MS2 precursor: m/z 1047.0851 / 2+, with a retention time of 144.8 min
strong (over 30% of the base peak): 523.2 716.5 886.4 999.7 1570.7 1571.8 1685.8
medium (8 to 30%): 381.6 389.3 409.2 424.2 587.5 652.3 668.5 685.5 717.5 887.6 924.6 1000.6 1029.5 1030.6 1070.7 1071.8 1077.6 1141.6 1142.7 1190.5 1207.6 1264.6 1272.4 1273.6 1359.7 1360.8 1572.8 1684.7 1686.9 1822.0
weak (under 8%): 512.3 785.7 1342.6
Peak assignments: 1570.7 (y15) | 886.4 (y8) | 1571.8 (y15 iso1) | 523.2 (b5) | 716.5 (y6) | 999.7 (y9) | 1000.6 (y9 iso1) | 1141.6 (y11) | 409.2 (b4) | 1070.7 (y10) | 1684.7 (y16) | 1360.8 (b14-NH3) | 1142.7 (y11 iso1) | 1207.6 (b12) | 1359.7 (y13) | 1272.4 (y12) | 389.3 (y3) | 887.6 (y8 iso1) | 1273.6 (y12 iso1) | 924.6 (a9) | 1071.8 (y10 iso1) | 1190.5 (b12-NH3) | 587.5 (y5) | 1264.6 (b13) | 1077.6 (b11-NH3) | 717.5 (y6 iso1) | 785.7 (y15++) | 512.3 (b10++) | 1342.6 (y13-NH3)
Likeliest peptide: VPVINPNSMAALGIEVVDVR
Chance of being right: 0.99
Calculated mass: 2092.1351 Da; Explained intensity: 82%; Protein: Modulator of FtsH protease HflC (hflC, P0ABC5); Protein positions: 190-209; Protein's organism: Escherichia coli

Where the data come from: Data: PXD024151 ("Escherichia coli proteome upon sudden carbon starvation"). The sample was sourced from Escherichia coli. The sample: material: cells. The peptides come from proteins digested with trypsin. Instrument = LTQ Orbitrap Elite; fragmentation = CID. Fragment masses are of low resolution, good to about 0.5 m/z.